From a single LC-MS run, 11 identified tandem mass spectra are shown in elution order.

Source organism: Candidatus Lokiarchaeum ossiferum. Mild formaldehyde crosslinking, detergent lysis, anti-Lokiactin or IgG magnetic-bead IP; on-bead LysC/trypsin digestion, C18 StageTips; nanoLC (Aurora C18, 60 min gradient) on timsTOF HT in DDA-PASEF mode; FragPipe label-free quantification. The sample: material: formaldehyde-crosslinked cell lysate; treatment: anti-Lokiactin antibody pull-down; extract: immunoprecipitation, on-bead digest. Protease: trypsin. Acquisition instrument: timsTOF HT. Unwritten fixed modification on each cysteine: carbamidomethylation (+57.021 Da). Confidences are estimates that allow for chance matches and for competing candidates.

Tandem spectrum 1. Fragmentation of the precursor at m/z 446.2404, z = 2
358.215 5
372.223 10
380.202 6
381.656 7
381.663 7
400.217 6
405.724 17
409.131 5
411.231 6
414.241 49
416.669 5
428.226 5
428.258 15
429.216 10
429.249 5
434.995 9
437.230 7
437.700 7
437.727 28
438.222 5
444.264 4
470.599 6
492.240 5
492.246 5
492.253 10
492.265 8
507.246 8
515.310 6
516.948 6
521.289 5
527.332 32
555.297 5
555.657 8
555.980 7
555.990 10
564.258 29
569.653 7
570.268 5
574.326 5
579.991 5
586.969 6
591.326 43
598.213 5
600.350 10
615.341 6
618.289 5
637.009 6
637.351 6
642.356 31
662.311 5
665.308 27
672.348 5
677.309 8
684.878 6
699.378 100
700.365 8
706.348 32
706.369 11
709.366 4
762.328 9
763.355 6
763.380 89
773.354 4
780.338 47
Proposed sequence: KGDVAM[Oxidation]VR (99%)
Formula: C36H66N12O12S
Precursor neutral mass: 890.466 Da
Peak assignments: {"372.223": "a4", "400.217": "b4", "414.241": "prec-CH4SO++", "428.258": "y4-CH4SO", "437.230": "prec-H2O++", "437.727": "prec-NH3++", "492.265": "y4", "527.332": "y5-CH4SO", "591.326": "y5", "618.289": "b6", "642.356": "y6-CH4SO", "699.378": "y7-CH4SO", "706.348": "y6", "763.380": "y7"}

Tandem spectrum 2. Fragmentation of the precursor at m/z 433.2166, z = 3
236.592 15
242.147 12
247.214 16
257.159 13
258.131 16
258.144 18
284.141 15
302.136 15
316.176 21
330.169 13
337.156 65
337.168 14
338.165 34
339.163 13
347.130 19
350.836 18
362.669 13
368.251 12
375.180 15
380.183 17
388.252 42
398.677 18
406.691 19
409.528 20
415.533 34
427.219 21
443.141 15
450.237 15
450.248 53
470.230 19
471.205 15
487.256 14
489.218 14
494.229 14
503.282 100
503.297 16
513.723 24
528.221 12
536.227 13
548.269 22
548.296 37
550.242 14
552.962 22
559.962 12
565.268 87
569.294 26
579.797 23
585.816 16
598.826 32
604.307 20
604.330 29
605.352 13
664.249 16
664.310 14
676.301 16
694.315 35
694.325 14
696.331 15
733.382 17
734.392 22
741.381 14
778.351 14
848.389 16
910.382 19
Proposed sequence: AHQIDETDIQK (99%)
Formula: C54H88N16O21
Precursor neutral mass: 1296.628 Da
Peak assignments: {"257.159": "y2-H2O", "258.144": "y2-NH3", "337.156": "b3", "388.252": "y3", "427.219": "prec-H2O+++", "450.248": "b4", "503.282": "y4", "565.268": "b5", "604.330": "y5", "676.301": "b6-H2O", "694.315": "b6", "733.382": "y6", "778.351": "b7-NH3", "848.389": "y7", "910.382": "b8"}

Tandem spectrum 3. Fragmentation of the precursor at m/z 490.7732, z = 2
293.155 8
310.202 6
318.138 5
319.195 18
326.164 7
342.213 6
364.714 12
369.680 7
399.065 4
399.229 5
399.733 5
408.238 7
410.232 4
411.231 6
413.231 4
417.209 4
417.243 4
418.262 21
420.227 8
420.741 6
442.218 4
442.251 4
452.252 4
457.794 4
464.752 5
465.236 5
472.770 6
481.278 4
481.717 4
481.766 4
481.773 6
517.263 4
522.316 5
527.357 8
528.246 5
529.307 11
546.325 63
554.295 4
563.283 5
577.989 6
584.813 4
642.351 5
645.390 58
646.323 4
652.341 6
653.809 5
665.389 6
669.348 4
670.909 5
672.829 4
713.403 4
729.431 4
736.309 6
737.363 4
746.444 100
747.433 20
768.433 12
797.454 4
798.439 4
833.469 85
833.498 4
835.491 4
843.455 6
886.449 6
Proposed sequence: FSTVQVTAK (99%)
Formula: C44H73N11O14
Precursor neutral mass: 979.532 Da
Peak assignments: {"319.195": "y3", "364.714": "y7-H2O++", "408.238": "y8-H2O++", "417.209": "b4-H2O", "417.243": "y8++", "418.262": "y4", "481.766": "prec-H2O++", "529.307": "y5-NH3", "546.325": "y5", "563.283": "b5", "645.390": "y6", "746.444": "y7", "833.469": "y8"}

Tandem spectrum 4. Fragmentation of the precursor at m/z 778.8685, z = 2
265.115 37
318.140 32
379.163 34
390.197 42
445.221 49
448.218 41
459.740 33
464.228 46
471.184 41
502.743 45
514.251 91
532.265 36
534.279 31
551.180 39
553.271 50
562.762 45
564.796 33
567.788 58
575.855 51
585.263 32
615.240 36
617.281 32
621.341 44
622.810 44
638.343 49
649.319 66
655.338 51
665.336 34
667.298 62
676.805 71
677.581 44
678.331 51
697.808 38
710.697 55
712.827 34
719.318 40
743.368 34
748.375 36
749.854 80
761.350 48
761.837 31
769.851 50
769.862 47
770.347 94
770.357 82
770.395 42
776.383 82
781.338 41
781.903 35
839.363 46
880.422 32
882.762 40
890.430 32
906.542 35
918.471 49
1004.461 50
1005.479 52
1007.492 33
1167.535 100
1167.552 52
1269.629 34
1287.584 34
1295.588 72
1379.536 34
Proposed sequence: NRGWYVNNYQDK (99%)
Formula: C69H97N21O21
Precursor neutral mass: 1555.722 Da
Peak assignments: {"390.197": "y3", "502.743": "b8++", "514.251": "b4", "553.271": "y4", "667.298": "y5", "712.827": "y11-H2O++", "769.862": "prec-H2O++", "770.357": "prec-NH3++", "776.383": "b6", "781.338": "y6", "880.422": "y7", "890.430": "b7", "1004.461": "b8", "1167.535": "b9", "1295.588": "b10"}

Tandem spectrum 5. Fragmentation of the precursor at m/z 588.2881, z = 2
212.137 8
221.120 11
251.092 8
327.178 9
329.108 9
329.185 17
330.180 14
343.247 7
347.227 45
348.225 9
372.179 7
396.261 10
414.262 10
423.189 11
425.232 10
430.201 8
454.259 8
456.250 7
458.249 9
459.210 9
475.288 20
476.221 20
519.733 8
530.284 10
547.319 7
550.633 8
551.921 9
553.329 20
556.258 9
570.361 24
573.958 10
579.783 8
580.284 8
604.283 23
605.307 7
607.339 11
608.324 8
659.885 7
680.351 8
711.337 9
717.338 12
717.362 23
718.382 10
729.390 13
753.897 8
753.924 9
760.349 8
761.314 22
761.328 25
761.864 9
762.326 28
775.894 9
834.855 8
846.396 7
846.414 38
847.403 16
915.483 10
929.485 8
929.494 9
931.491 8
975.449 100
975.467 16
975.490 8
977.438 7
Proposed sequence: TVEEIQWDR (99%)
Formula: C51H78N14O18
Precursor neutral mass: 1174.562 Da
Peak assignments: {"459.210": "b4", "476.221": "y3", "579.783": "prec-NH3++", "580.284": "prec-NH3++ 13C", "604.283": "y4", "717.362": "y5", "846.414": "y6", "975.449": "y7"}

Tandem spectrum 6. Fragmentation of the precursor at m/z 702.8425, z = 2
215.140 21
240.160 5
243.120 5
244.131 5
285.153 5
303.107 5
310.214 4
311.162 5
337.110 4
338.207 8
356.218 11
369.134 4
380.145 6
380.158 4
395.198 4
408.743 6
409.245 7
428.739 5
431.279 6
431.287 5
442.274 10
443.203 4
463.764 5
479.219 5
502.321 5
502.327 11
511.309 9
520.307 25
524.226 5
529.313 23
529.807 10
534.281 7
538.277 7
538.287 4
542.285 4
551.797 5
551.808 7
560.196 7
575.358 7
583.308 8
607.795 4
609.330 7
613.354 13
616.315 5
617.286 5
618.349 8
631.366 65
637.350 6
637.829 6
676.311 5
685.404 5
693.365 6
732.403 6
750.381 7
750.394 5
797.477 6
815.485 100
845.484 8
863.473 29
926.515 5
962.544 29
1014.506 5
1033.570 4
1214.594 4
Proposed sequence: [Acetyl]-MEEQLNDISRK (90%)
Formula: C57H97N17O22S
Precursor neutral mass: 1403.670 Da
Peak assignments: {"551.797": "y9++", "560.196": "b4", "607.795": "y10-NH3++", "616.315": "y10++", "618.349": "y5", "732.403": "y6", "845.484": "y7", "1214.594": "y10-NH3"}

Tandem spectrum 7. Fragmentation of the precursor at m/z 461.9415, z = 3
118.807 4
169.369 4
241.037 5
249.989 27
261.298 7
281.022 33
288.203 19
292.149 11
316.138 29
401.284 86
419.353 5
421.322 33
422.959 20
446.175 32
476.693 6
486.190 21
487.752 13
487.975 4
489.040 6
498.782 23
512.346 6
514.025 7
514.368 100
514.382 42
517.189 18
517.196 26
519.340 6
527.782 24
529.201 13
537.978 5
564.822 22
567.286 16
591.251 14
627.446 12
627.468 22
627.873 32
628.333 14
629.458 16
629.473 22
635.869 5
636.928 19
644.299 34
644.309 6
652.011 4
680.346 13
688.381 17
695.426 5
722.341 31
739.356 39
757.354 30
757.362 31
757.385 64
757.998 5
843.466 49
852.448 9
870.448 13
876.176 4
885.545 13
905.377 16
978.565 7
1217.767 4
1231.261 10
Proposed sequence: IKQEEEIILIR (99%)
Formula: C62H110N16O19
Precursor neutral mass: 1382.803 Da
Peak assignments: {"288.203": "y2", "401.284": "y3", "498.782": "y8-H2O++", "514.368": "y4", "627.446": "y5", "628.333": "b5", "635.869": "y10++", "739.356": "b6-H2O", "757.362": "b6", "852.448": "b7-H2O", "870.448": "b7", "885.545": "y7"}

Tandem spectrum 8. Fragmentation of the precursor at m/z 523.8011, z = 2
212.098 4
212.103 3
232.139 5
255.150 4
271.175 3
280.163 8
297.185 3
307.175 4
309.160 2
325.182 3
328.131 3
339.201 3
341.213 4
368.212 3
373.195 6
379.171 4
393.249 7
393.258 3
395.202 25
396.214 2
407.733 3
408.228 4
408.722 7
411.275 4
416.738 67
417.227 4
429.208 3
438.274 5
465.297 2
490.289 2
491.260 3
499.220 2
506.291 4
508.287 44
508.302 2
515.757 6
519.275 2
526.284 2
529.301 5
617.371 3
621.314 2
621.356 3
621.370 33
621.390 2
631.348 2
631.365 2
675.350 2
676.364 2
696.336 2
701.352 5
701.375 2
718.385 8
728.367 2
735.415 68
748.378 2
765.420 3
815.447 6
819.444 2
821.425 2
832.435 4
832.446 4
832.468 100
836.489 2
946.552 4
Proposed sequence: TLPNIIYGR (99%)
Formula: C48H79N13O13
Precursor neutral mass: 1045.588 Da
Peak assignments: {"212.103": "int(PN)", "232.139": "y2", "368.212": "y6++", "395.202": "y3", "408.228": "b4-H2O", "416.738": "y7++", "438.274": "int(LPNI)", "491.260": "y4-NH3", "508.287": "y4", "621.370": "y5", "718.385": "y6-NH3", "735.415": "y6", "815.447": "y7-NH3", "832.468": "y7"}

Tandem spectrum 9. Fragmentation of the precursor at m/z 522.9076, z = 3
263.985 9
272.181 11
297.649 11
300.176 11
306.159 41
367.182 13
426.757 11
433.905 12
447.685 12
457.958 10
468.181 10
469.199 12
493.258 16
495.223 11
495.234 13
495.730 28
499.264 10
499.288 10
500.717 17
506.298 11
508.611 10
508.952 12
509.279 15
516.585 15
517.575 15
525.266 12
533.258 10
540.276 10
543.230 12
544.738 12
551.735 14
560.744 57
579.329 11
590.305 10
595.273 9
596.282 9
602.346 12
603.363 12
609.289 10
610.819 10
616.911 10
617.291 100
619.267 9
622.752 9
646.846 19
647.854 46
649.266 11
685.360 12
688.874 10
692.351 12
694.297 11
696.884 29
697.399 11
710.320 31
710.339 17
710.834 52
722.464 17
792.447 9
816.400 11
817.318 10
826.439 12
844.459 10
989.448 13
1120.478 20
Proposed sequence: FWIMHDTNFGNGK (90%)
Formula: C72H99N19O19S
Precursor neutral mass: 1565.701 Da
Peak assignments: {"306.159": "a2", "468.181": "int(HDTN)", "495.223": "y9++", "551.735": "y10-H2O++", "560.744": "y10++", "617.291": "y11++", "710.320": "y12++", "989.448": "y9", "1120.478": "y10"}

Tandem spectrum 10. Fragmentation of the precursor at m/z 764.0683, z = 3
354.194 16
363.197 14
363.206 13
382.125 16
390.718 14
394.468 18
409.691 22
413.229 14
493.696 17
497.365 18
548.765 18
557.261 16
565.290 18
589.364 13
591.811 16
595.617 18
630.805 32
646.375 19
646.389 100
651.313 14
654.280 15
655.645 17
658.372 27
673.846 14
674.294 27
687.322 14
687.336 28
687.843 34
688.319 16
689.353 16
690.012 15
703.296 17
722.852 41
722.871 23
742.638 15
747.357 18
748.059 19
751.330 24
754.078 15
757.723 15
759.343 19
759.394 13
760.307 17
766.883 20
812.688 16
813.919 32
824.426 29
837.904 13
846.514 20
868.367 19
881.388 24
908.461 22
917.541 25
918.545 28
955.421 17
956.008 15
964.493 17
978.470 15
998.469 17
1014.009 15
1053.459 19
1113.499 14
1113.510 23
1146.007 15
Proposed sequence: KETKPEDFPGMIASIGILTSR (90%)
Formula: C101H168N26O32S
Precursor neutral mass: 2289.183 Da
Peak assignments: {"363.197": "y3", "565.290": "b10++", "589.364": "y5", "630.805": "b11++", "646.389": "y6", "658.372": "y13++", "687.336": "b12++", "687.843": "b12++ 13C", "722.852": "b13++", "813.919": "b15-H2O++", "846.514": "y8", "917.541": "y9", "918.545": "y9 13C", "956.008": "b18-NH3++"}

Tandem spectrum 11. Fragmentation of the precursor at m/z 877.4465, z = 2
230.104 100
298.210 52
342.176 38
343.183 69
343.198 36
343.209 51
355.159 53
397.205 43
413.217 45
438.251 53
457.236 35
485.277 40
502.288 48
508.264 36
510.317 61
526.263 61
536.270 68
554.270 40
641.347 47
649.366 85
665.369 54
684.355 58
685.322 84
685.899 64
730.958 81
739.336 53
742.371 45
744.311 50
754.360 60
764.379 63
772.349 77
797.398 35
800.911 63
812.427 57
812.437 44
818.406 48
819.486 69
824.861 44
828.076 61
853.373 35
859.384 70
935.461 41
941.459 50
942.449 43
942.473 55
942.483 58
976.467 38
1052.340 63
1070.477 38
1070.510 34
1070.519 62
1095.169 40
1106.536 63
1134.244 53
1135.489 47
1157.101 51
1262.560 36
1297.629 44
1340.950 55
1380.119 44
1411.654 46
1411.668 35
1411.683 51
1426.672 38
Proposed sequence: TQLNNLEEYFQNLK (90%)
Formula: C78H120N20O26
Precursor neutral mass: 1752.878 Da
Peak assignments: {"343.198": "b3", "457.236": "b4", "485.277": "y4-NH3", "649.366": "y5", "684.355": "b6", "754.360": "y12-NH3++", "812.427": "y6", "818.406": "y13-NH3++", "941.459": "y7", "942.449": "b8", "1070.519": "y8", "1297.629": "y10", "1411.683": "y11"}